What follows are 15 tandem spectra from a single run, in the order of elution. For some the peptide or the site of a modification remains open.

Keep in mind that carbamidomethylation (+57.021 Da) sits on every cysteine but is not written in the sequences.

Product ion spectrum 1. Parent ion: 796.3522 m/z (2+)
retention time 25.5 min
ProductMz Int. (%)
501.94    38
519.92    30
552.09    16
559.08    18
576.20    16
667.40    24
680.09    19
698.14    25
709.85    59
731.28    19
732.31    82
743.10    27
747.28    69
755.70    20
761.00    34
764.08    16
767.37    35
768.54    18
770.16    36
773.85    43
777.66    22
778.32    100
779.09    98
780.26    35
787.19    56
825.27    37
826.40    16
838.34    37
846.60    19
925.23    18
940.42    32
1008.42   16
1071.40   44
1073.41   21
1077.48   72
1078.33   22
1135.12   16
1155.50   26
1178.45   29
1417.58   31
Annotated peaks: 667.40 -> y5, 825.27 -> y7 +AS, 940.42 -> y8 +D, 1077.48 -> y9 +H, 1178.45 -> y10 +T, 747.28 -> y13 2+ +GQE, 767.37 -> b7, 838.34 -> b8 +A, 1155.50 -> b11 +STE, 1417.58 -> b13 +FD, 1008.42 -> b10-H2O, 787.19 -> precursor-H2O 2+, 768.54 -> b7 13C, 826.40 -> y7 13C, 1078.33 -> y9 13C
Interpretation: VGQETHDASTEFDR (confident, 99%)

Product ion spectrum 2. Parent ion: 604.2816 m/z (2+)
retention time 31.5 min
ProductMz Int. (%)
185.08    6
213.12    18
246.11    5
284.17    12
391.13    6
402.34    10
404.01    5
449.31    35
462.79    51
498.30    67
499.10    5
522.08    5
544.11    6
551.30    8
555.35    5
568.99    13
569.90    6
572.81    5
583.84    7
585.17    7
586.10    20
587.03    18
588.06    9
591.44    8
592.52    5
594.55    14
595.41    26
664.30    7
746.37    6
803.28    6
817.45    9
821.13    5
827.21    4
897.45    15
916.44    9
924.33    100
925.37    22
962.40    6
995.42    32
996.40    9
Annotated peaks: 246.11 -> y2 +AR, 746.37 -> y8, 817.45 -> y9 +A, 916.44 -> y10 +V, 391.13 -> b3 +CMV, 962.40 -> b10, 595.41 -> precursor-H2O 2+
Interpretation: CMVATGDVAGAR (probable, 90%)

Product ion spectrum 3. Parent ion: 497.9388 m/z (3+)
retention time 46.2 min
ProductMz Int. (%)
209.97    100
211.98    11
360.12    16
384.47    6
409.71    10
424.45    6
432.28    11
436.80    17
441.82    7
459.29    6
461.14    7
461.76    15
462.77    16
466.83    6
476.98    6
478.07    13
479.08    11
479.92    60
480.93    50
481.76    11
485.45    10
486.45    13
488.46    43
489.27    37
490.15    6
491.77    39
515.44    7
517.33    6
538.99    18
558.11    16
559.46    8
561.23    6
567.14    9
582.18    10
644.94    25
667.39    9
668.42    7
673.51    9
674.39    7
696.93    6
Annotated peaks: 360.12 -> y4, 459.29 -> y5 +V, 409.71 -> y8 2+ +EET, 559.46 -> y11 2+ +EGI, 561.23 -> b5, 517.33 -> b9 2+, 567.14 -> b10 2+ +V, 644.94 -> b12 2+ +GV, 673.51 -> b13 2+ or y13-H2O 2+
Interpretation: KFVEGIEETVGVGK (probable, 95%)

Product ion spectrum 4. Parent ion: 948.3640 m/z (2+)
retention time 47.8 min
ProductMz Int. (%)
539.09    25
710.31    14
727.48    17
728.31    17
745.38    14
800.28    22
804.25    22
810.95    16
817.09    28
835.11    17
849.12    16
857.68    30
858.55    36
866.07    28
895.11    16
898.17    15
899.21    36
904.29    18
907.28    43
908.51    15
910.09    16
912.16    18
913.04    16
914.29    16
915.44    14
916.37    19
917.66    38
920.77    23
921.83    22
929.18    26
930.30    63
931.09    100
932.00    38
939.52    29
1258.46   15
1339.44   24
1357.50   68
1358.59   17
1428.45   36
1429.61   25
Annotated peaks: 1339.44 -> y12, 1258.46 -> b10, 1357.50 -> b11 +V, 1428.45 -> b12 +A, 800.28 -> b14 2+ +GN, 929.18 -> b7-H2O, 804.25 -> a6, 539.09 -> y5 or b4-H2O, 939.52 -> precursor-H2O 2+, 1358.59 -> b11 13C, 1429.61 -> b12 13C
Interpretation: YVYMCDDHSSVAGNDY (probable, 90%)

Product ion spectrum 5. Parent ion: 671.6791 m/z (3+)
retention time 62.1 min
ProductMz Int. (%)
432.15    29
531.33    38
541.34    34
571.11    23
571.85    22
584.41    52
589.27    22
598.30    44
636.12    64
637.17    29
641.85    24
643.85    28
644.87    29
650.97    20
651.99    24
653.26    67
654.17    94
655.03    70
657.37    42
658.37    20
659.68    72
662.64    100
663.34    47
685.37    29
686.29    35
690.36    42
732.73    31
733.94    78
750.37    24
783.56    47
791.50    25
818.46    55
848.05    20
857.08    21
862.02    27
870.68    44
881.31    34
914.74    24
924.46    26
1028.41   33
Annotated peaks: 432.15 -> y4, 531.33 -> y5 +V, 818.46 -> y8 +SSL, 1028.41 -> y10 +PI, 870.68 -> y16 2+, 598.30 -> b10 2+, 641.85 -> b11 2+ +S, 685.37 -> b12 2+ +S, 791.50 -> b14 2+ +LV, 848.05 -> b15 2+ +I, 589.27 -> b10-H2O 2+
Interpretation: LCQAIHDM[+15.9949]PISSLVIGSR (confident, 98%)

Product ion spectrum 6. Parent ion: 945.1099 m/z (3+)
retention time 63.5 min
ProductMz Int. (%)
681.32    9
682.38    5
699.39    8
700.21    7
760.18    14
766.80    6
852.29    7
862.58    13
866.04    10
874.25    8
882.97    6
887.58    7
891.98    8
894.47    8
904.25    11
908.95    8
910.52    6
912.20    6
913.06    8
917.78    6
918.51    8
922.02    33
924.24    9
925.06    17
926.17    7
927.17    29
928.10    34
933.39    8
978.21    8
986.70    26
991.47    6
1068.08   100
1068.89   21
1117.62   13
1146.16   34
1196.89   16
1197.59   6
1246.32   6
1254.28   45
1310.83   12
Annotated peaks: 922.02 -> y17 2+, 986.70 -> y18 2+ +E, 1068.08 -> y19 2+ +Y, 1117.62 -> y20 2+ +V, 1146.16 -> y21 2+ +G, 1196.89 -> y22 2+ +T, 1254.28 -> y23 2+ +D, 1310.83 -> y24 2+ +I, 874.25 -> y24 3+, 912.20 -> y25 3+ +N, 699.39 -> b7, 862.58 -> b8 +Y, 991.47 -> b9 +E, 913.06 -> y17-H2O 2+, 681.32 -> b7-H2O
Interpretation: VNIDTGVYEPVDDEGTNEEALAHFAK (probable, 90%)

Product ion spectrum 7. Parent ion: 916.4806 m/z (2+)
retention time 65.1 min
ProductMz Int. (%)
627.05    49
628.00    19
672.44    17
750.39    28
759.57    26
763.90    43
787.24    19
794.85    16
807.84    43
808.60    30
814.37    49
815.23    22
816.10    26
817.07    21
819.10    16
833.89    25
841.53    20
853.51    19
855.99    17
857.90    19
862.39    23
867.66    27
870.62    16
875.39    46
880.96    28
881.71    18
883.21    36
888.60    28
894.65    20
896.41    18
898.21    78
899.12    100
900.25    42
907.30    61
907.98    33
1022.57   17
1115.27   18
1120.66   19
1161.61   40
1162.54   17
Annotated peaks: 814.37 -> y7, 1161.61 -> y10 +SLF, 759.57 -> y14 2+, 816.10 -> y15 2+ +I, 853.51 -> b9-H2O, 907.30 -> precursor-H2O 2+, 815.23 -> y7 13C, 1162.54 -> y10 13C
Interpretation: SNIGEGLSLFVDEAKPR (probable, 90%)

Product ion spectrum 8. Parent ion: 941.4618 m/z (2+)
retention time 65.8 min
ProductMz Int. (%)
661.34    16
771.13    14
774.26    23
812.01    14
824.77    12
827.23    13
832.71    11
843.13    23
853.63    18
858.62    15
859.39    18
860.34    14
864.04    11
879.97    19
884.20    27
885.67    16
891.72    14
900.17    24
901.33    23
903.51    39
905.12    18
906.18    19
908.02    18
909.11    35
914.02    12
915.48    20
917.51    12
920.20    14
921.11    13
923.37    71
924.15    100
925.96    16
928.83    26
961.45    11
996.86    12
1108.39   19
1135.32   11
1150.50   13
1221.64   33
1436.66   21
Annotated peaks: 774.26 -> y7, 1150.50 -> y10 +NYV, 1221.64 -> y11 +A, 1436.66 -> y13 +SQ, 661.34 -> y6 or b6
Interpretation: NFAISQANYVLGDNPMK (probable, 90%)

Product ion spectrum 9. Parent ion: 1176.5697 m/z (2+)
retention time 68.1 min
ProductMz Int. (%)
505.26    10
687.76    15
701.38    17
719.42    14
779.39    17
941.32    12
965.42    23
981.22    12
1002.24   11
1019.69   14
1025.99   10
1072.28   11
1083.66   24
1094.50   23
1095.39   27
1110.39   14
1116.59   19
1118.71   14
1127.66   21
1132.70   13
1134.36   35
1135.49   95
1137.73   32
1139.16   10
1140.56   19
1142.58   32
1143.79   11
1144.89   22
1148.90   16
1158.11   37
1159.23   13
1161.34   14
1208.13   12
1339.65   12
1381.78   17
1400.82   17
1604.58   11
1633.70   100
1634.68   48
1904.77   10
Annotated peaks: 779.39 -> y6, 965.42 -> y8 +AD, 1094.50 -> y9 +E, 1633.70 -> y14, 1002.24 -> y18 2+, 1083.66 -> y19 2+ +Y, 719.42 -> b7, 701.38 -> b7-H2O, 1140.56 -> b11-NH3, 1634.68 -> y14 13C
Interpretation: SVYVGNVPQNVTEADLENEFK (probable, 90%)

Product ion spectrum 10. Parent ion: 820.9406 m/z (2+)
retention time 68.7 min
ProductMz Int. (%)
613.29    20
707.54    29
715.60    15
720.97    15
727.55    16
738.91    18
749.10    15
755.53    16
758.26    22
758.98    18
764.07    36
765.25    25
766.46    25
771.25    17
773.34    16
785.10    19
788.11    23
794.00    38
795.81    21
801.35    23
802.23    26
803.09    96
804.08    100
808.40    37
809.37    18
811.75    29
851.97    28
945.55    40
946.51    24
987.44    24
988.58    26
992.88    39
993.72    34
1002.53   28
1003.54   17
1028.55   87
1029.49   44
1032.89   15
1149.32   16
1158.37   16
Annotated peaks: 1028.55 -> y9, 613.29 -> b6, 1029.49 -> y9 13C
Interpretation: LPSSDIPDILTDVQK (possible, 60%) / anything else (possible, 40%)

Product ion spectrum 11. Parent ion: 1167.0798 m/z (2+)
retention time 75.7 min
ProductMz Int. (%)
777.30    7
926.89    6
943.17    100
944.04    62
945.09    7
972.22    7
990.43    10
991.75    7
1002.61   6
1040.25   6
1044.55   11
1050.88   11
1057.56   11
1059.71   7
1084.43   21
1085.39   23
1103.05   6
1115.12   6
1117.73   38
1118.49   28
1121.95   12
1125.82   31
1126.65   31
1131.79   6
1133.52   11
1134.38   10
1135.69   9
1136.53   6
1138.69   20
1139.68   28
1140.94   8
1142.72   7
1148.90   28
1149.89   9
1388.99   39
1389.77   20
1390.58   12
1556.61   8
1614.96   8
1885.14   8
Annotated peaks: 777.30 -> y6, 990.43 -> y8 +NV, 1614.96 -> y14, 1131.79 -> y20 2+, 1002.61 -> b10, 1117.73 -> b11 +D, 1556.61 -> b15
Interpretation: ASM[+15.9949]GQDLSPVDLINVQQFAQR (probable, 90%)

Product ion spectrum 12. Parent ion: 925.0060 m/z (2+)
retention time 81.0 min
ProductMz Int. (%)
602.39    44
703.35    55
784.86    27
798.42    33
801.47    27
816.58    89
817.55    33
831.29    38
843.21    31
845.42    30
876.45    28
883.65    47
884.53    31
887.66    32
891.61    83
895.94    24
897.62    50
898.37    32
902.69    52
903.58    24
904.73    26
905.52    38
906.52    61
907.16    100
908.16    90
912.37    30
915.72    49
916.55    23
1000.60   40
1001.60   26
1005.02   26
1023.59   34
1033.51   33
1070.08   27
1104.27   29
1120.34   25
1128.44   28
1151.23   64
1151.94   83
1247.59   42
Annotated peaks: 602.39 -> y6, 703.35 -> y7 +T, 816.58 -> y8 +L, 1000.60 -> y10 +AI, 1033.51 -> b9, 1247.59 -> b11 +LT, 801.47 -> y15-H2O 2+, 915.72 -> precursor-H2O 2+, 817.55 -> y8 13C, 1001.60 -> y10 13C
Interpretation: TQYLDDIAILTGGTVIR (probable, 90%)

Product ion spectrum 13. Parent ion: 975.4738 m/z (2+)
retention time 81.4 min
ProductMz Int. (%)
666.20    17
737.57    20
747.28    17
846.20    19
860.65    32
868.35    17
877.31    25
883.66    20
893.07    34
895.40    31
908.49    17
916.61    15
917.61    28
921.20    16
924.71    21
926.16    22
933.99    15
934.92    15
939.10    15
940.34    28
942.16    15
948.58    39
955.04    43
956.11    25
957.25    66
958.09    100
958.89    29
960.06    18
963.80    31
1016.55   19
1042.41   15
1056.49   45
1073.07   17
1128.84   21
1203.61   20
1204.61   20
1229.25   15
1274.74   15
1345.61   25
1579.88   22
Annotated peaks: 1056.49 -> y10, 1203.61 -> y11 +F, 1274.74 -> y12 +A, 1345.61 -> y13 +A, 747.28 -> b8, 877.31 -> b9-NH3
Interpretation: NFASNAAAFSSAFTTAMIK (possible, 60%) / anything else (possible, 40%)

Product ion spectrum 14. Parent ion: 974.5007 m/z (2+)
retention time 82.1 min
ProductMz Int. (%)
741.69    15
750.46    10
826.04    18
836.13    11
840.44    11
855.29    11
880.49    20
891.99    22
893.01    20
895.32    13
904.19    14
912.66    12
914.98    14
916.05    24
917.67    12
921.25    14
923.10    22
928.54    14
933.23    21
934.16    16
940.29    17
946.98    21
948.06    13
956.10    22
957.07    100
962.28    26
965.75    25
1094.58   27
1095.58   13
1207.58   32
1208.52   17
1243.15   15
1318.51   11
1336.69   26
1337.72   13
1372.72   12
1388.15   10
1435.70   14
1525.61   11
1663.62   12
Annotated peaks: 750.46 -> y6, 1094.58 -> y9 +TNE, 1207.58 -> y10 +L, 1336.69 -> y11 +E, 1435.70 -> y12 +V, 1525.61 -> b14, 965.75 -> precursor-H2O 2+, 1095.58 -> y9 13C, 1208.52 -> y10 13C, 1337.72 -> y11 13C
Interpretation: APDQTVELTNEVIDYLK (probable, 90%)

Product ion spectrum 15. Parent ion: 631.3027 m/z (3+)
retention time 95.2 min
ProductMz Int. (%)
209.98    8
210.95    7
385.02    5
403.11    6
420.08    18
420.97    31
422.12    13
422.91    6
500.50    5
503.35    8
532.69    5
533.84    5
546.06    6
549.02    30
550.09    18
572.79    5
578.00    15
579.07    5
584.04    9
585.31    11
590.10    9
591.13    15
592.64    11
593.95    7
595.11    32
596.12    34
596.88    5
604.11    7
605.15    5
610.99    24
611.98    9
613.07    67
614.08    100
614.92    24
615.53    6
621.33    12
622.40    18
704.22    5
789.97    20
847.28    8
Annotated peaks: 533.84 -> y9 2+, 591.13 -> y10 2+ +N, 789.97 -> y14 2+, 385.02 -> b4, 613.07 -> b6 +DL, 621.33 -> y5-NH3, 585.31 -> a6
Interpretation: [+42.0106]-ASLADLVNLDLSDCTDK (probable, 90%)

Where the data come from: The proteins were cleaved with trypsin. Fragmentation = CID. Expect fragment mass errors of up to 0.5 m/z.